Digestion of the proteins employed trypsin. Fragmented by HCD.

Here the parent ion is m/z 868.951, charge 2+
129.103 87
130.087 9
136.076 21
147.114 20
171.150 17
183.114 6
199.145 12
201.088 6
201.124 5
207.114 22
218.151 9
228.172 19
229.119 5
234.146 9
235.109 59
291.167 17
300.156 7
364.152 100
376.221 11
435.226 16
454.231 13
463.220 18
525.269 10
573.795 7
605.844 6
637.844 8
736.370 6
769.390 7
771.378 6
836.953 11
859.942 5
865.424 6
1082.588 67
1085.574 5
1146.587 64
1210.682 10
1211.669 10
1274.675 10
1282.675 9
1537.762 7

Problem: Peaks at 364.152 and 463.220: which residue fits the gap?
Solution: A gap of 99.068 fits valine (V), residue mass 99.068.

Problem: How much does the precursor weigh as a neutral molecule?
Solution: The neutral mass is 1735.887 Da, from (m/z − 1.00728) × 2.

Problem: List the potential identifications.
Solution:
  YAEVKPALENM[+15.9949]VSAAK	99%

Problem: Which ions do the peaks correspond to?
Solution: {"y1-H2O": 129.10, "y1-NH3": 130.09, "imm. Y": 136.08, "y1": 147.11, "int AE": 201.09, "y2-NH3": 201.12, "a2": 207.11, "y2": 218.15, "int VK": 228.17, "int EV": 229.12, "b2": 235.11, "int AEV": 300.16, "b3": 364.15, "y4": 376.22, "a4": 435.23, "b4": 463.22, "y10^2": 525.27, "y11^2": 573.80, "y12-CH4SO^2": 605.84, "y12^2": 637.84, "y7": 736.37, "prec-CH4SO^2": 836.95, "prec-H2O^2": 859.94, "y11-CH4SO": 1082.59, "y11": 1146.59, "y12-CH4SO": 1210.68, "y12": 1274.68}

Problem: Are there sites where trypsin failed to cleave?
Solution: There are none.